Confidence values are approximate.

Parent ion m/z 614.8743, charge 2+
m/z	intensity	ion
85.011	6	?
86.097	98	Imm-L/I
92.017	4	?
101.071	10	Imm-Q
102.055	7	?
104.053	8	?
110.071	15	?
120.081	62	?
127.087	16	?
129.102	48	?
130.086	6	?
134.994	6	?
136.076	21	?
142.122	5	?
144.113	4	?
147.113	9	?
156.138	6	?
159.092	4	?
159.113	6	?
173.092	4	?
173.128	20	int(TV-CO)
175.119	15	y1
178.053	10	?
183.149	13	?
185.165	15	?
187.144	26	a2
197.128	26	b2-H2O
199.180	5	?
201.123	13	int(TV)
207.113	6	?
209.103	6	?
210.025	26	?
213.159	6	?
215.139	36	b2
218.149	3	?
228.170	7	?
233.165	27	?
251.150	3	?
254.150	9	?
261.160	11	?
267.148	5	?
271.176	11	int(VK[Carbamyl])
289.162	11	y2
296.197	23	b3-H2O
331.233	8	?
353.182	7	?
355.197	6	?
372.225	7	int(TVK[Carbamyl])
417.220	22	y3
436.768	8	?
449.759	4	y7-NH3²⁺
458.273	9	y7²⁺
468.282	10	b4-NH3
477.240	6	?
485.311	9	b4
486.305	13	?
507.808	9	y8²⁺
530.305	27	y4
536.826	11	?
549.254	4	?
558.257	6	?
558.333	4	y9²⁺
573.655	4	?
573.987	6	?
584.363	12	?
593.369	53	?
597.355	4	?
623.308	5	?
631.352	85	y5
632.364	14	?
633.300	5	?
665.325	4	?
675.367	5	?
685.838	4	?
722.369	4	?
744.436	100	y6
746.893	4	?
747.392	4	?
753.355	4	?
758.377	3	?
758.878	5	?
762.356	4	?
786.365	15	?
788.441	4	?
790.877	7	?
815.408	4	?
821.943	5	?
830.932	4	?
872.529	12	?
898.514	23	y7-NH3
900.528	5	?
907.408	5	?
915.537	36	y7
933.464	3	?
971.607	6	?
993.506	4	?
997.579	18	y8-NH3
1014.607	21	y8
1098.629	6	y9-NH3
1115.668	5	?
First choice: ITVK[Carbamyl]LTIQNR
P(correct): 0.90
Mods: carbamylation on K4
Monoisotopic mass: 1227.7299 Da
Precursor mass error: +3.4 ppm
Backbone bonds with an ion: 9 of 9
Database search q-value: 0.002
From protein: Large ribosomal subunit protein uL11 (RPL12, P30050)
Position in protein: 58-67
Protein's organism: Homo sapiens
Precursor neutral mass: 1227.734 Da
Order taken from the database: none

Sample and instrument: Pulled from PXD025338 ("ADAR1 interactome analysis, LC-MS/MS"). The origin of the sample is Homo sapiens. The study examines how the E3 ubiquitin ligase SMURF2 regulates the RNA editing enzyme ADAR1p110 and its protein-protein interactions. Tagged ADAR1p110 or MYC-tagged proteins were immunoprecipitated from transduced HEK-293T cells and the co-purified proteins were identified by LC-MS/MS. The sample: strain: HEK-293T; material: cells. Cleaved with trypsin. For these measurements the instrument was Q Exactive and fragmentation was done by HCD.